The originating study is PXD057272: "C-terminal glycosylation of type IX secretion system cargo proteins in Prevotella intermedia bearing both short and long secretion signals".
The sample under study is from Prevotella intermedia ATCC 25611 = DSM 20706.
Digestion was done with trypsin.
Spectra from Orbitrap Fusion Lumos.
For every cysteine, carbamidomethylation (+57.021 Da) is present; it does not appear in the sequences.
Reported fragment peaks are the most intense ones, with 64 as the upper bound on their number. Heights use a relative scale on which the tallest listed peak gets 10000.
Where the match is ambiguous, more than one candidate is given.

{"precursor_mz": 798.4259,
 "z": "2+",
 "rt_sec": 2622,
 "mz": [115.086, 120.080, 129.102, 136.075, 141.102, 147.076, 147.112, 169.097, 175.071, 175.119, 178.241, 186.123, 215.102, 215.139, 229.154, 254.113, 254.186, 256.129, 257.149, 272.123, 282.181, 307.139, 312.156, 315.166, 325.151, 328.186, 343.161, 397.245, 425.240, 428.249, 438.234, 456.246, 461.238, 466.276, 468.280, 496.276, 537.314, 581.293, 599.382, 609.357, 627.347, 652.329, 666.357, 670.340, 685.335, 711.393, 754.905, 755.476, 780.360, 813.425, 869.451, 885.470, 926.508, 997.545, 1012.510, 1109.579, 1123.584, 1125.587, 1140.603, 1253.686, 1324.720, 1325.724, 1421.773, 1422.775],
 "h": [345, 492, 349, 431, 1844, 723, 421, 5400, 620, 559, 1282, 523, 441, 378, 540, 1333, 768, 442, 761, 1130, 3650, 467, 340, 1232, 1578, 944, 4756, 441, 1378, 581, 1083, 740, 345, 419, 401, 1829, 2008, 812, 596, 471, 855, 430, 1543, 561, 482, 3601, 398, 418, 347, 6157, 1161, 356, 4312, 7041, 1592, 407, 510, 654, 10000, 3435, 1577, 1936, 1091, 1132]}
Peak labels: 1140.603 is y9, 997.545 is y8, 813.425 is y6, 169.097 is int PA, 343.161 is b4, 926.508 is y7, 282.181 is int PAI, 711.393 is y12++, 1253.686 is y10, 537.314 is y4, 1325.724 is y11 isotope, 141.102 is int PA-CO, 496.276 is int PAIE(+14.02)A, 325.151 is b4-H2O, 1324.720 is y11, 666.357 is y5, 425.240 is int PAIE(+14.02), 254.113 is b3-H2O, 315.166 is a4, 1422.775 is y12 isotope, 272.123 is b3, 1421.773 is y12, 438.234 is b5-H2O, 328.186 is int AIE(+14.02), 627.347 is y10++, 581.293 is b6-H2O, 257.149 is int IE(+14.02), 456.246 is b5, 147.076 is a2, 175.071 is b2, 428.249 is a5, 670.340 is b7, 229.154 is int IE(+14.02)-CO, 1123.584 is y9-NH3, 120.080 is Imm-F, 609.357 is int PAIE(+14.02)AI, 256.129 is int SPA, 215.102 is int E(+14.02)A, 136.075 is Imm-Y, 652.329 is b7-H2O, 147.112 is y1, 466.276 is y3, 754.905 is y13++, 129.102 is y1-H2O, 461.238 is int AIFE
Possible peptides:
1) SSPAIE(+14.02)AIFEAYRK | 0.90
Intensity explained: 88%
Bond coverage: 12 of 13
Precursor neutral mass: 1594.837 Da
Order not fixed by the main ion series: Y12-R13